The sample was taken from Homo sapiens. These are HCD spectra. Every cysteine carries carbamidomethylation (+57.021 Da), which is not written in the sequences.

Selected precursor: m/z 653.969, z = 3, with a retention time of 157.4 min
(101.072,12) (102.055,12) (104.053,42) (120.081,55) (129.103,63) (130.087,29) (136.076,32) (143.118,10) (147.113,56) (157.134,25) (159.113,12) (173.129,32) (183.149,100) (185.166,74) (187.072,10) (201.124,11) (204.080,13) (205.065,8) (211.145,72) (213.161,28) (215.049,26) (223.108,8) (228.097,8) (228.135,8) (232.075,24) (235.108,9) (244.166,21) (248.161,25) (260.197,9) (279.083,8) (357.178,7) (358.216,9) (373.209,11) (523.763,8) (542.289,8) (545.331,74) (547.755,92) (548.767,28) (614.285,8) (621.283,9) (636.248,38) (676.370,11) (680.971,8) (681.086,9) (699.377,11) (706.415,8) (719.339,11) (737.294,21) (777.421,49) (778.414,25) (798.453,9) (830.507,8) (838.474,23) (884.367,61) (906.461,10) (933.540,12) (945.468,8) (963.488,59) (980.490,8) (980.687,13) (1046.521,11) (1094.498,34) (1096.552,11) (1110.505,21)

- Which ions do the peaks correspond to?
  y1 147.113 | y2 248.161 | y5 545.331 | y6 676.370 | y7 777.421 | y8 906.461 | y9 963.488 | y11++ 621.283 | b2 232.075 | b7 719.339 | y1-H2O 129.103 | y1-NH3 130.087 | y9-H2O 945.468 | y10-CH4SO 1046.521 | a2 204.080 | Imm-E 102.055 | Imm-M 104.053

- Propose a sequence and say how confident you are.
  #1 ACSVTSLMM(+15.99)GETMPSITK: probable, 85%
#2 ACSVTSLM(+15.99)MGETMPSITK: outside chance, 10%
Too few site-determining ions to place the modification firmly.

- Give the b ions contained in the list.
  b2 and b7.